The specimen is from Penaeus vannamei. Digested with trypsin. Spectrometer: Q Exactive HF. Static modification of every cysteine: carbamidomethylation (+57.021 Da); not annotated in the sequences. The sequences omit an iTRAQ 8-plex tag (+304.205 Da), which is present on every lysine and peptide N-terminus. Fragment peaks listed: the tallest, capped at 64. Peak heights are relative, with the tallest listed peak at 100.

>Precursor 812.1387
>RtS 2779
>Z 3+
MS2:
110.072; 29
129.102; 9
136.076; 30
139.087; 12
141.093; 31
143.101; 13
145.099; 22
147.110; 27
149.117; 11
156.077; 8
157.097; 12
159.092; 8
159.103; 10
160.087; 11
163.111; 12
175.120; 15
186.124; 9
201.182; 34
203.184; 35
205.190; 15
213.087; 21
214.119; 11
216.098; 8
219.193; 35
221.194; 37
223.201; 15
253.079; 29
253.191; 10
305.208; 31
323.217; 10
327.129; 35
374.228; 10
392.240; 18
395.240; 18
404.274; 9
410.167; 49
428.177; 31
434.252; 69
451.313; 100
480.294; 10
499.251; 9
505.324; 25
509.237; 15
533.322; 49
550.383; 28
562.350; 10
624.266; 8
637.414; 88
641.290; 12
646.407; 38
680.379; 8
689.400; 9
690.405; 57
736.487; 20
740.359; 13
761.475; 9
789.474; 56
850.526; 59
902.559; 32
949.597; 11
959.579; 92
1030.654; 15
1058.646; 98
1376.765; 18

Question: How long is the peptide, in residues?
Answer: Residue count: 18.

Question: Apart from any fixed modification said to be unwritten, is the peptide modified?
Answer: No.

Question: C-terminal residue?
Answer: Lysine, written K.

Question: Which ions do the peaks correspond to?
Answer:
451.31,y1
550.38,y2
637.41,y3
736.49,y4
850.53,y5
949.60,y6
1376.77,y10
392.24,b1
505.32,b2
562.35,b3
690.41,b4
789.47,b5
902.56,b6
959.58,b7
1058.65,b8
680.38,y10-NH3²⁺
761.48,a5
1030.65,a8
129.10,int GV-CO
157.10,int GV
186.12,int VN-CO
213.09,int PD
214.12,int VN
216.10,int NT
327.13,int PDN
428.18,int PDNT
641.29,int PDNTVN

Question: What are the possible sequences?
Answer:
* SIGQVLGVPDNTVNVSVK: 0.99

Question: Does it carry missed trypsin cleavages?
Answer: None.

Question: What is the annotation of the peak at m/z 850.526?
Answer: The ion at m/z 850.526 is y5, corresponding to the last 5 residues (NVSVK), charge 1+.

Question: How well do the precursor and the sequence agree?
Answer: Taking 812.1424 as the calculated m/z, the error equals -4.5 ppm.

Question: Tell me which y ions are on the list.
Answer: y1, y2, y3, y4, y5, y6 and y10.